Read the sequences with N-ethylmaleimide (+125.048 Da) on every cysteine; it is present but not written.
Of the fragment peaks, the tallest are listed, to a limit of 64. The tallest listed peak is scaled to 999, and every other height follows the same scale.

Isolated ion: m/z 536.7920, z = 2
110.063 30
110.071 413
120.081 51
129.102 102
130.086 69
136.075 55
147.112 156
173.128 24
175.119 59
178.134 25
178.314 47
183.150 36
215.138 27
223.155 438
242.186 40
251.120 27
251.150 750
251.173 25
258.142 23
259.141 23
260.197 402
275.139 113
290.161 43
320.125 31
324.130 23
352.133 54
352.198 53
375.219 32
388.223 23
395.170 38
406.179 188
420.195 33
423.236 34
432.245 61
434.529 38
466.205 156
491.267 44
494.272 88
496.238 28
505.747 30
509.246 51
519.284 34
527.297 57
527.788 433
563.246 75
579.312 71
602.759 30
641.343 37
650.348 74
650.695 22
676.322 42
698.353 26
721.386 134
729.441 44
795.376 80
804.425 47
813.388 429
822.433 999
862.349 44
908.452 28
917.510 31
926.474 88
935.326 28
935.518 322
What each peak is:
  147.112 y1
  260.197 y2
  375.219 y3
  432.245 y4
  579.312 y5
  290.161 y5 2+
  650.348 y6
  721.386 y7
  822.433 y8
  935.518 y9
  251.150 b2
  352.198 b3
  423.236 b4
  494.272 b5
  641.343 b6
  813.388 b8
  926.474 b9
  129.102 y1-H2O
  130.086 y1-NH3
  242.186 y2-H2O
  804.425 y8-H2O
  917.510 y9-H2O
  795.376 b8-H2O
  223.155 a2
  527.788 precursor-H2O 2+
  215.138 internal-LT
  320.125 internal-FGD
  110.071 imm H
  120.081 imm F
Top hit: HLTAAFGDLK
Posterior probability: 99%
Mods: none | Formula: C49H77N13O14 | Theoretical neutral mass: 1071.5713 Da | Explained intensity: 77% | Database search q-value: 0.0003 | Neutral mass: 1071.569 Da | Residues the ladder does not order: none

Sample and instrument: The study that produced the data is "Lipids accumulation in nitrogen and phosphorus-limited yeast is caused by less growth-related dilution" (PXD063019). The study covers Yarrowia lipolytica and Rhodotorula toruloides. Experimental condition: strain: IFO0880; material: cells; method: label-free data-dependent acquisition, Orbitrap Fusion Lumos. Enzymatic digestion was performed using trypsin. Fragmented using HCD.